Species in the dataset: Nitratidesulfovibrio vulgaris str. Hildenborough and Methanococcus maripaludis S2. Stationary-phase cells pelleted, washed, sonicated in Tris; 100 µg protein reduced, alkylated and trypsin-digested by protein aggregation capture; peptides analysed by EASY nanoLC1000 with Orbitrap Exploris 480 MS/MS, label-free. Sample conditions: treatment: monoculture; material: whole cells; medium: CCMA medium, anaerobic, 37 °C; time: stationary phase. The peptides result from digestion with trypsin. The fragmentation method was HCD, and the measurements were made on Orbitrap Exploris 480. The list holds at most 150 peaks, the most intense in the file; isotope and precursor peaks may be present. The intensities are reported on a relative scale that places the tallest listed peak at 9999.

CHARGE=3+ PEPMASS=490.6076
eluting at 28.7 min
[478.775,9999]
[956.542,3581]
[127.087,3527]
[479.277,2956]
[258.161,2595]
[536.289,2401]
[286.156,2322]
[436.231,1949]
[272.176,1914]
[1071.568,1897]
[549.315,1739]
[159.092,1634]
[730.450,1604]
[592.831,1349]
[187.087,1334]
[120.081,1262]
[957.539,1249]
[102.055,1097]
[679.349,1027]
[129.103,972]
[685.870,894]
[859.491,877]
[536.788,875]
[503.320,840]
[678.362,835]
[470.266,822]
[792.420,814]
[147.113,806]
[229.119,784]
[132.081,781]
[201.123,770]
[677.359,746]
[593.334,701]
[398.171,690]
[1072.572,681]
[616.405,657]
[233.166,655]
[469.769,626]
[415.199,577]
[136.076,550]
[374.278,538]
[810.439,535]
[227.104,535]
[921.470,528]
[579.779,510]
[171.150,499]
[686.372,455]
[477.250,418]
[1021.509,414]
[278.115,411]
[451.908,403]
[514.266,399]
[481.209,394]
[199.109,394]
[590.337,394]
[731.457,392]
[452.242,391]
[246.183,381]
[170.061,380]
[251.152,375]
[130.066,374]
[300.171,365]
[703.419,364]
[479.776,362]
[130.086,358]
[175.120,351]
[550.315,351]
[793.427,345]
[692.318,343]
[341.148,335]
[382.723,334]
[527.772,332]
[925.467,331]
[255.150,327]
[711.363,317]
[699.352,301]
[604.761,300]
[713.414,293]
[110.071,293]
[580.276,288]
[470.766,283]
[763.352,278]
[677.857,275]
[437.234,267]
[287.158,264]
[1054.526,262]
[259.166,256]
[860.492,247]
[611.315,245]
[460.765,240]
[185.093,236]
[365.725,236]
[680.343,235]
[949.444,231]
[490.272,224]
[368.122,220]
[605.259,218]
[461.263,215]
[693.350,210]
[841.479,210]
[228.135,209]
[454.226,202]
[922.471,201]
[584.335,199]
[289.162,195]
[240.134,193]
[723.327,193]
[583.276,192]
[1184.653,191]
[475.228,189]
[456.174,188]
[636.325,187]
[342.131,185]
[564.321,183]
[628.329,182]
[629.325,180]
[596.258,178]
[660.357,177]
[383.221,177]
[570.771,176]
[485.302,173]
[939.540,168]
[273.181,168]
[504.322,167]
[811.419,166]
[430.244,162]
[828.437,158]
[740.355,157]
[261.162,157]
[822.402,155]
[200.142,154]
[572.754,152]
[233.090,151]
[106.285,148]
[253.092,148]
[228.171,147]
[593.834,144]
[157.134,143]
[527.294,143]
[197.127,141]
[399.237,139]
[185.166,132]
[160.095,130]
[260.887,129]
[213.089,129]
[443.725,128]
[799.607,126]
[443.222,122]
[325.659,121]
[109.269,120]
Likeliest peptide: VWIDPENLEKVK
Estimated confidence: 99%
Runners-up: nothing close
Mass error: +5.7 ppm
Share of listed intensity explained: 63%
Source protein: Large ribosomal subunit protein eL19 (rpl19e, Q6LXD5)
Protein positions: 21-32
Organism: Methanococcus maripaludis
Peak annotations:
478.775 y8^2
956.542 y8
479.277 y8^2 M+1
258.161 a2
536.289 y9^2
286.156 b2
272.176 int WI-28
1071.568 y9
159.092 imm. W
730.450 y6
592.831 y10^2
957.539 y8 M+1
102.055 imm. E
129.103 y1-18
685.870 y11^2
859.491 y7
536.788 y9^2 M+1
503.320 y4
470.266 y8-17^2
147.113 y1
229.119 int ID
201.123 int ID-28
677.359 y11-17^2
593.334 y10^2 M+1
1072.572 y9 M+1
616.405 y5
469.769 y8-18^2
415.199 int WID
374.278 y3
227.104 int PE
686.372 y11^2 M+1
514.266 b4
199.109 int PE-28
731.457 y6 M+1
246.183 y2
300.171 int WI
479.776 y8^2 M+2
130.086 y1-17
341.148 int PEN
527.772 y9-17^2
711.363 int PENLEK
713.414 y6-17
470.766 y8-17^2 M+1
677.857 y11-17^2 M+1
287.158 b2 M+1
259.166 a2 M+1
860.492 y7 M+1
611.315 b5
185.093 int DP-28
365.725 y6^2
841.479 y7-18
228.135 int NL
583.276 int PENLE
1184.653 y10
456.174 int DPEN
342.131 int DPE
273.181 int WI-28 M+1
504.322 y4 M+1
430.244 y7^2
740.355 b6
228.171 y2-18
593.834 y10^2 M+2
399.237 b3
160.095 imm. W M+1
213.089 int DP
Likely interfering peptide: VVLHDDIEIFNR (3+, m/z 490.60): y1 175.120, y2 289.162, y3 436.231, y4 549.315, y5 678.362, b8 921.470